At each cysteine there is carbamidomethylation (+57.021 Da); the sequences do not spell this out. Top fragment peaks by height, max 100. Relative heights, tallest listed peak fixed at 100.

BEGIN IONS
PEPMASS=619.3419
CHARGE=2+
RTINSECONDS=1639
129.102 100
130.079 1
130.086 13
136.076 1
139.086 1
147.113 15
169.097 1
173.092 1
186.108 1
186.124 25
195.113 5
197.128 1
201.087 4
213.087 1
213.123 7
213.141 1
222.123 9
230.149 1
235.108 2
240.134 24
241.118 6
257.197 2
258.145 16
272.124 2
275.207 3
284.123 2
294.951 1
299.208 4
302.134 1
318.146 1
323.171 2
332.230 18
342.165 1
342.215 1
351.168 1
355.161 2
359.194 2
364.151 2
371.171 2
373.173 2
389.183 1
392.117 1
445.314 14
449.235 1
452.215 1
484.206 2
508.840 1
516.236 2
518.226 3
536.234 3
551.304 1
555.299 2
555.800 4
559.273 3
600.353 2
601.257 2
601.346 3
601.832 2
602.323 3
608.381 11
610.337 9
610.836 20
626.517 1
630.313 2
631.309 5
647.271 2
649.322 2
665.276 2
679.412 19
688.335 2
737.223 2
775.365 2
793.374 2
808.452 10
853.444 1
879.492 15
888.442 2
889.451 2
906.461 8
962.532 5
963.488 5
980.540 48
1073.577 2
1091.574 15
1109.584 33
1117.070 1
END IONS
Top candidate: KETAEAYLGKK
Estimated probability: 0.99
Calculated monoisotopic mass: 1236.6714 Da
Error: -1.7 ppm
Matched intensity: 84%
Bonds covered: 10 of 10
Protein: Endoplasmic reticulum chaperone BiP (HSPA5, P11021)
Organism: Homo sapiens
Precursor neutral mass: 1236.669 Da
Matched peaks: y1 (147.113) | y2 (275.207) | y3 (332.230) | y4 (445.314) | y5 (608.381) | y6 (679.412) | y7 (808.452) | y8 (879.492) | y9 (980.540) | y10 (1109.584) | y10++ (555.299) | b2 (258.145) | b3 (359.194) | b5 (559.273) | b6 (630.313) | b7 (793.374) | b8 (906.461) | b9 (963.488) | b10 (1091.574) | y1-H2O (129.102) | y1-NH3 (130.086) | y2-H2O (257.197) | y9-H2O (962.532) | b2-H2O (240.134) | b2-NH3 (241.118) | b3-NH3 (342.165) | b7-H2O (775.365) | b8-H2O (888.442) | b10-H2O (1073.577) | a2 (230.149) | prec-H2O++ (610.337) | prec-NH3++ (610.836) | int. TA (173.092) | int. GK (186.124) | int. AE (201.087) | int. AY (235.108) | int. AEA (272.124) | int. ETA-H2O (284.123) | int. LGK (299.208) | int. ETA (302.134) | int. EAY (364.151) | int. TAEA (373.173) | Imm-Y (136.076) | b8-H2O 13C (889.451)

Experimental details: The sample material stems from Homo sapiens. Fragmentation used: HCD.